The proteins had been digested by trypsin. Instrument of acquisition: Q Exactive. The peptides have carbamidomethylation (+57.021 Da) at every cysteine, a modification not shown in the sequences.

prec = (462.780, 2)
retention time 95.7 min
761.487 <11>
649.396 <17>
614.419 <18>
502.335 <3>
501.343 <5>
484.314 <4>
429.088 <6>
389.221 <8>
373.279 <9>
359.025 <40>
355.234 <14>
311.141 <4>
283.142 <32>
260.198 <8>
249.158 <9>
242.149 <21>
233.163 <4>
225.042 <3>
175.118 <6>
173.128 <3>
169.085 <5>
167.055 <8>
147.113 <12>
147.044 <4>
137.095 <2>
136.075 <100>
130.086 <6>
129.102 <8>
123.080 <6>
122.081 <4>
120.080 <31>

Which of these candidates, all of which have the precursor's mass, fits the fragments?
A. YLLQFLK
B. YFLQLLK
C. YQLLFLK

Answer: B
In terms of matched b and y ions, the counts are 3 for A, 7 for B and 3 for C.

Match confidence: 99%
Fragment ions: y1 (147.113); y2 (260.198); y3 (373.279); y4 (501.343); y5 (614.419); y6 (761.487); b2 (311.141); y1-H2O (129.102); y1-NH3 (130.086); y4-NH3 (484.314); a2 (283.142); internal LQ (242.149); internal LQL (355.234); internal FLQ (389.221); immonium F (120.080); immonium Y (136.075)